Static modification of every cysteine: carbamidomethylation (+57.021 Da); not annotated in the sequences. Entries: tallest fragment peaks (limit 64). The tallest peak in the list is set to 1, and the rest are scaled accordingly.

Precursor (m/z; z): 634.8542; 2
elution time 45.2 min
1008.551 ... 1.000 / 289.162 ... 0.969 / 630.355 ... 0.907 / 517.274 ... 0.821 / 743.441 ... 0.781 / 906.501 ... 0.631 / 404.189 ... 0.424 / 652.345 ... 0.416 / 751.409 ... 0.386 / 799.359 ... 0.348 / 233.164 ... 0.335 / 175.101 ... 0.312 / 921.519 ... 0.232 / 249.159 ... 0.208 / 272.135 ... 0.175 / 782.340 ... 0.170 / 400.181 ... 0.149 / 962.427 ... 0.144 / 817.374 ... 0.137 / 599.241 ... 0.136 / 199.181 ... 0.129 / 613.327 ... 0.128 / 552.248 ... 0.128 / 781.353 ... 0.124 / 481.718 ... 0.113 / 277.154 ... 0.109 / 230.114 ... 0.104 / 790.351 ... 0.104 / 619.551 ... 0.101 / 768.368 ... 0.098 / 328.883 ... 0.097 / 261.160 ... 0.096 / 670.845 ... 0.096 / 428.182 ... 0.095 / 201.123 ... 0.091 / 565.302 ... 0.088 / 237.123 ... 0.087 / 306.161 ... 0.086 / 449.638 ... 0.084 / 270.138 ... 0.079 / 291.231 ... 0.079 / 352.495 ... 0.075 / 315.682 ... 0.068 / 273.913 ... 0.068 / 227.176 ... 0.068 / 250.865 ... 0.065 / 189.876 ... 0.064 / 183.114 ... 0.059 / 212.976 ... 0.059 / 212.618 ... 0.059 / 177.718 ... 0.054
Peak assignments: y2 +NR 289.162, y4 +LY 565.302, y5 +S 652.345, y6 +V 751.409, y8 +GL 921.519, y9 +S 1008.551, b2 +LF 261.160, y2-NH3 272.135, a2 233.164
Possible identities: {"LFSGLVSLYNR": 0.99}
Molecular formula: C59H93N15O16
Calculated mass: 1267.6925 Da
Precursor error: +1.1 ppm
Matched intensity: 32%
Cleavages seen: 6 of 10
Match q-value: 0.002
Measured neutral mass: 1267.694 Da

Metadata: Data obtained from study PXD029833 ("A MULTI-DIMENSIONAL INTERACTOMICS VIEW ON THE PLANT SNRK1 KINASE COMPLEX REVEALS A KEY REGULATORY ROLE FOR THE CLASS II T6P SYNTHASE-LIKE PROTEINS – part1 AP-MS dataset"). Source species: Arabidopsis thaliana. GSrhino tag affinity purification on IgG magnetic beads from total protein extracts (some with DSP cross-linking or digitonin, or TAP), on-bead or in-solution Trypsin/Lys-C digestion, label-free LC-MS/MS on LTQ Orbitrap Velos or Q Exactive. Protease: trypsin.